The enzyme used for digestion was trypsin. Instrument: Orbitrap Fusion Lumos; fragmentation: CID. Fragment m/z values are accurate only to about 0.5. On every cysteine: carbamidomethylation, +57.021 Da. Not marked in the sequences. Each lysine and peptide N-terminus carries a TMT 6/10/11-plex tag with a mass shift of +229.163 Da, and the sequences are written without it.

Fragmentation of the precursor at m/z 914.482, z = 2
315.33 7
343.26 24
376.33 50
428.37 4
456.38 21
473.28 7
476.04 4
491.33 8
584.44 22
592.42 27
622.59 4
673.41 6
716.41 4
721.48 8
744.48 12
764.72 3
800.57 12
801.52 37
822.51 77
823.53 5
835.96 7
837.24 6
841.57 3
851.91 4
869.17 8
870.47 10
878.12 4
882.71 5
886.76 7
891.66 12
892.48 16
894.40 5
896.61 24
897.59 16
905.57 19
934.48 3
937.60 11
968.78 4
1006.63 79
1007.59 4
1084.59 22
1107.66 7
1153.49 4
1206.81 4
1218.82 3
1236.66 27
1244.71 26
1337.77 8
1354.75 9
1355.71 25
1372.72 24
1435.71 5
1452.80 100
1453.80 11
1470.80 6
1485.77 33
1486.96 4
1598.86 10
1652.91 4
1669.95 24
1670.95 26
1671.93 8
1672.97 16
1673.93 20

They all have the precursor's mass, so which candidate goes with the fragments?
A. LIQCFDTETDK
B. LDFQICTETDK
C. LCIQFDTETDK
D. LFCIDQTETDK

(A)
Matches among the b and y ions: 21 for A, 12 for B, 16 for C and 14 for D.

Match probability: 0.99
Assigned peaks:
- a1, 315.33
- b1, 343.26
- y1, 376.33
- a2, 428.37
- b2, 456.38
- y2-H2O, 473.28
- y2, 491.33
- b3, 584.44
- y3, 592.42
- a4, 716.41
- y4, 721.48
- b4, 744.48
- y5, 822.51
- y5 iso1, 823.53
- b5, 891.66
- prec-H2O++, 905.57
- y6, 937.60
- b6, 1006.63
- b6 iso1, 1007.59
- y7, 1084.59
- b7, 1107.66
- b8, 1236.66
- y8, 1244.71
- b9, 1337.77
- y9-H2O, 1354.75
- y9-NH3, 1355.71
- y9, 1372.72
- b10-NH3, 1435.71
- b10, 1452.80
- b10 iso1, 1453.80
- y10, 1485.77
- y10 iso1, 1486.96